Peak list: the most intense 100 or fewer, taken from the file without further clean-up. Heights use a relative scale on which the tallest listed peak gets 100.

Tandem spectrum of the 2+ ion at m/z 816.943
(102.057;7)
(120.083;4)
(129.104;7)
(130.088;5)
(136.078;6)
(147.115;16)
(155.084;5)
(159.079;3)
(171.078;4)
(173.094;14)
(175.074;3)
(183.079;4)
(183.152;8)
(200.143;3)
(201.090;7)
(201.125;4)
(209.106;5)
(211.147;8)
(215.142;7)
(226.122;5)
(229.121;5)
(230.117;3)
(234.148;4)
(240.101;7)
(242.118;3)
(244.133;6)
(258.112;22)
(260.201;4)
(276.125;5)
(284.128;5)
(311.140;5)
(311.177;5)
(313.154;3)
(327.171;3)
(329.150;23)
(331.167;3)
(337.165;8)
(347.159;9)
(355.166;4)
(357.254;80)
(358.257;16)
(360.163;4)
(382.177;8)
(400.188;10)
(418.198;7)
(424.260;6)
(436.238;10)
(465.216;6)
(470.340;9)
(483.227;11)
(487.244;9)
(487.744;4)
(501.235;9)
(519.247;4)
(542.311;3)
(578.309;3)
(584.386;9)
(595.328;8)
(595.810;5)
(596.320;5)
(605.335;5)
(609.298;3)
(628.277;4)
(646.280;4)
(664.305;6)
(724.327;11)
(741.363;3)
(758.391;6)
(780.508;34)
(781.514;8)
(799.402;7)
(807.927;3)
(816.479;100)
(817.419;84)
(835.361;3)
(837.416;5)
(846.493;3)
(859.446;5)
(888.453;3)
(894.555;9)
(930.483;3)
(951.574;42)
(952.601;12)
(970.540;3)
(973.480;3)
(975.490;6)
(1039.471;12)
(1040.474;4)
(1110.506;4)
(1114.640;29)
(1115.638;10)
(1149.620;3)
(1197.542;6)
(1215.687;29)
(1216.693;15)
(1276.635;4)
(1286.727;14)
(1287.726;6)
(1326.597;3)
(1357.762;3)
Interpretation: SSTAATYGNPVNIPIK (confident)
PTMs: none
Molecular formula: C72H117N19O24
Monoisotopic mass: 1631.8519 Da
Peptide ends: one end was not made by the enzyme
Interpreted peaks: 357.254 -> y3; 951.574 -> y9; 780.508 -> y7; 1215.687 -> y11; 1114.640 -> y10; 329.150 -> b4-18; 258.112 -> b3-18; 147.115 -> y1; 358.257 -> y3+i; 1216.693 -> y11+i; 1286.727 -> y12; 173.094 -> internal TA; 400.188 -> b5-18; 1115.638 -> y10+i; 470.340 -> y4; 347.159 -> b4; 501.235 -> b6-18; 584.386 -> y5; 894.555 -> y8; 781.514 -> y7+i; 183.152 -> internal IP-28; 211.147 -> internal IP; 129.104 -> y1-18; 418.198 -> b5; 1287.726 -> y12+i; 244.133 -> internal TAA; 136.078 -> imm(Y); 664.305 -> b7-18; 424.260 -> internal PVNI; 311.177 -> internal NPV; 130.088 -> y1-17; 155.084 -> internal TA-18; 226.122 -> internal TAA-18; 276.125 -> b3; 1276.635 -> b13; 519.247 -> b6; 260.201 -> y2; 835.361 -> b9-18; 331.167 -> internal STAA; 1357.762 -> y13; 175.074 -> b2

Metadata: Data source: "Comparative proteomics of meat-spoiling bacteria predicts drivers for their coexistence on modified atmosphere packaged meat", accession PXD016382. Sample details: material: bacterial cells; medium: meat simulation medium; time: exponential growth phase. Proteins were cut into peptides with trypsin. Precursors were fragmented using HCD; instrument: Q Exactive HF-X.